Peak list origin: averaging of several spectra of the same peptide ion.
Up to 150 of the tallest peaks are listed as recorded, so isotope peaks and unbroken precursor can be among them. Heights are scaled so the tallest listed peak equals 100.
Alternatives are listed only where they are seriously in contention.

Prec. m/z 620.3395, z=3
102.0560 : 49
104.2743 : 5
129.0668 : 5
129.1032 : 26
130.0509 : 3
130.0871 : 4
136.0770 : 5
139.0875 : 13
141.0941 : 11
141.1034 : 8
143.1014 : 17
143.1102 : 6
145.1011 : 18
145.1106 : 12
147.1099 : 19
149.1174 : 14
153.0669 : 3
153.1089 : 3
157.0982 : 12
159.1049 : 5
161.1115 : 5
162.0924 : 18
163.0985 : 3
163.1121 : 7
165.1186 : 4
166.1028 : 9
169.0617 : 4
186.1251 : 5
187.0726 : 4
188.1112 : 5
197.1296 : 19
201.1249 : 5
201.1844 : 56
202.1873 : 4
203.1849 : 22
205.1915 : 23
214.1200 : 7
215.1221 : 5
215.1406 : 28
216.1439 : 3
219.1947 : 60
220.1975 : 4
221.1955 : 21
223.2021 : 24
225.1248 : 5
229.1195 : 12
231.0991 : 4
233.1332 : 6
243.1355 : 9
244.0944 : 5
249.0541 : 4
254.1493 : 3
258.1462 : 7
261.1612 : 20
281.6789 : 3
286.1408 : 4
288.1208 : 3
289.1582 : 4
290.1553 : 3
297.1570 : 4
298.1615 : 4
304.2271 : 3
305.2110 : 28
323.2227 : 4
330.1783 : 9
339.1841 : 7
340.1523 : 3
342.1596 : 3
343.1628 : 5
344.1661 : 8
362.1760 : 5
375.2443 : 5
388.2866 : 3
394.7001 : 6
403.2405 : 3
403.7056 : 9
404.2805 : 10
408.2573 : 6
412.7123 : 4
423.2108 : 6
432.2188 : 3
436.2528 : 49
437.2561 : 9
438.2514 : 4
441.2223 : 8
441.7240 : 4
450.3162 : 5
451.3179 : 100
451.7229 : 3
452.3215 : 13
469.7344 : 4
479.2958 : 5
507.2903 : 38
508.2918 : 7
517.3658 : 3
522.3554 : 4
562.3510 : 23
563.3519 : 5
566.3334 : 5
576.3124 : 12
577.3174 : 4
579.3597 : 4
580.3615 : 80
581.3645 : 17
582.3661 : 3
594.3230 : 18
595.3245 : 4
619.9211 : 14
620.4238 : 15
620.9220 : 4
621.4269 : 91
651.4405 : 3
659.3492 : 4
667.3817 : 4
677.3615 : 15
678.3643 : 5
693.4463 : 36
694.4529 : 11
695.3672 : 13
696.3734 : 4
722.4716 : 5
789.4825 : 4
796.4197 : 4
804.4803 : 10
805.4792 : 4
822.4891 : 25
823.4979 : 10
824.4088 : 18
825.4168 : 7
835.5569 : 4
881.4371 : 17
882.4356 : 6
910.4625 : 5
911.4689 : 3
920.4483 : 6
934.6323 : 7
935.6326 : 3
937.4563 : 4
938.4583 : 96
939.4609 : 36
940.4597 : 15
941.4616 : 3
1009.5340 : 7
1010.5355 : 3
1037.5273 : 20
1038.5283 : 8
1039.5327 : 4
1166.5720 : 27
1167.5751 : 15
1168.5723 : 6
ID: [+304.2054]-MASTEGGVEIEK[+304.2054] (99%)
Formula: C65[13C]14H135N19[15N]2O27S
Calculated mass: 1857.9967 Da
Cleavages seen: 11 of 11
What each peak is: imm(E) at 102.0560, int GV-CO at 129.1032, int GV at 157.0982, int EG-H2O at 169.0617, int EG at 187.0726, int VE-CO at 201.1249, int GGV at 214.1200, int EI-CO at 215.1406, int EI-CO 13C at 216.1439, int EI-H2O at 225.1248, int VE at 229.1195, int TE at 231.0991, int EI at 243.1355, int EGG at 244.0944, y2-H2O²⁺ at 281.6789, int GVE at 286.1408, int TEG at 288.1208, intact tag at 305.2110, int EGGV at 343.1628, y4-NH3²⁺ at 403.2405, a1 at 408.2573, b1 at 436.2528, b1 13C at 437.2561, y1 at 451.3179, y1 13C at 452.3215, a2 at 479.2958, b2 at 507.2903, b2 13C at 508.2918, y2-H2O at 562.3510, y2-H2O 13C at 563.3519, a3 at 566.3334, b3-H2O at 576.3124, b3-H2O 13C at 577.3174, y2 at 580.3615, y2 13C at 581.3645, y2 13C2 at 582.3661, b3 at 594.3230, b3 13C at 595.3245, a4 at 667.3817, b4-H2O at 677.3615, b4-H2O 13C at 678.3643, y3 at 693.4463, y3 13C at 694.4529, b4 at 695.3672, b4 13C at 696.3734, a5 at 796.4197, y4-H2O at 804.4803, y4-H2O 13C at 805.4792, y4 at 822.4891, y4 13C at 823.4979, b5 at 824.4088, b5 13C at 825.4168, b6 at 881.4371, b6 13C at 882.4356, a7 at 910.4625, a7 13C at 911.4689, b7-H2O at 920.4483, b7 at 938.4583, b7 13C at 939.4609, b7 13C2 at 940.4597, b7 13C3 at 941.4616, a8 at 1009.5340, a8 13C at 1010.5355, b8 at 1037.5273, b8 13C at 1038.5283, b8 13C2 at 1039.5327, b9 at 1166.5720, b9 13C at 1167.5751, b9 13C2 at 1168.5723

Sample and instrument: Material from Escherichia coli was analysed. Fragmentation = HCD.